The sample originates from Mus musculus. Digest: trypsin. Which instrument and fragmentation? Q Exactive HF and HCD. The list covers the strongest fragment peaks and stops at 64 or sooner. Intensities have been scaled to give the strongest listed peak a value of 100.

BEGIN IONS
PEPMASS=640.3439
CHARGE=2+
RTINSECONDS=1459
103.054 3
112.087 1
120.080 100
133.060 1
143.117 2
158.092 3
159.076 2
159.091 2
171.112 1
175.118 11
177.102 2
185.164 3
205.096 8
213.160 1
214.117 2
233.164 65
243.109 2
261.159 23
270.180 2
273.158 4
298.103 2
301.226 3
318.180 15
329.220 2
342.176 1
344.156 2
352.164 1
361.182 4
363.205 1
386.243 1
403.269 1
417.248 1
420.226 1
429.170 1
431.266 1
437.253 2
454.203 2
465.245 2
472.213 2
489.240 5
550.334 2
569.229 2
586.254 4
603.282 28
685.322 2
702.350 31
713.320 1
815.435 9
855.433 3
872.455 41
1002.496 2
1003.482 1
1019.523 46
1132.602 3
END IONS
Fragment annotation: {"112.087": "immonium R-NH3", "120.080": "immonium F", "143.117": "int. GL-CO", "158.092": "y1-NH3", "171.112": "int. GL", "175.118": "y1", "177.102": "int. FG-CO", "185.164": "int. LV-CO", "205.096": "int. FG", "213.160": "int. LV", "214.117": "int. VN", "233.164": "a2", "243.109": "int. NQ", "261.159": "b2", "270.180": "int. GLV", "318.180": "int. LFG", "342.176": "int. VNQ", "344.156": "y2-NH3", "361.182": "y2", "417.248": "int. FGLV", "429.170": "int. NQE(cam)", "431.266": "int. LFGL", "437.253": "a4", "465.245": "b4", "472.213": "y3-NH3", "489.240": "y3", "586.254": "y4-NH3", "603.282": "y4", "685.322": "y5-NH3", "702.350": "y5", "815.435": "y6", "855.433": "y7-NH3", "872.455": "y7", "1002.496": "y8-NH3", "1019.523": "y8", "1132.602": "y9"}
Call: FLFGLVNQE(cam)R (0.90)
Mods: carbamidomethylation on E9 | Backbone bonds with an ion: 9 of 9 | Protein's organism: Mus musculus | Observed mass: 1278.673 Da